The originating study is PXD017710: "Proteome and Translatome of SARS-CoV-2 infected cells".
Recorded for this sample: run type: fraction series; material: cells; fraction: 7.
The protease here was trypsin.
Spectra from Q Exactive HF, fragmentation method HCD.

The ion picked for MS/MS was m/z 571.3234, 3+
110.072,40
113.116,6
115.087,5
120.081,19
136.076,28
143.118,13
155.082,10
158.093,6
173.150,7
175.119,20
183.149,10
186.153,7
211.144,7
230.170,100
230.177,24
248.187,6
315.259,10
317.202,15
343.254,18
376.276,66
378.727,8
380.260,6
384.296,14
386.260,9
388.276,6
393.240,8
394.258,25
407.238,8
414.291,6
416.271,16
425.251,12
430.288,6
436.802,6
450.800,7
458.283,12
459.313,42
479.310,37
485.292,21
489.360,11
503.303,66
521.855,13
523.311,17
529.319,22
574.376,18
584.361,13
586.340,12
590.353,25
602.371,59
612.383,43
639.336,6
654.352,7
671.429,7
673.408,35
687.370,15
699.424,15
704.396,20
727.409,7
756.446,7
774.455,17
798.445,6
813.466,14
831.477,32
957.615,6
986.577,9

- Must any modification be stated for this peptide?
  Yes. On the peptide: a TMT 6/10/11-plex tag on the N-terminus, oxidation on M11 and a TMT 6/10/11-plex tag on K12.

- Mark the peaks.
  376.28 y1+, 523.31 y2+, 654.35 y3+, 317.20 b1+, 416.27 b2+, 503.30 b3+, 602.37 b4+, 673.41 b5+, 774.46 b6+, 831.48 b7+, 459.31 y2-CH4SO+, 590.35 y3-CH4SO+, 704.40 y4-CH4SO+, 485.29 b3-H2O+, 584.36 b4-H2O+, 756.45 b6-H2O+, 813.47 b7-H2O+, 388.28 a2+, 574.38 a4+, 230.17 whole tag

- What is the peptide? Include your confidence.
  [TMT6plex]-SVSVATGLNMM[Oxidation]K[TMT6plex] (0.95)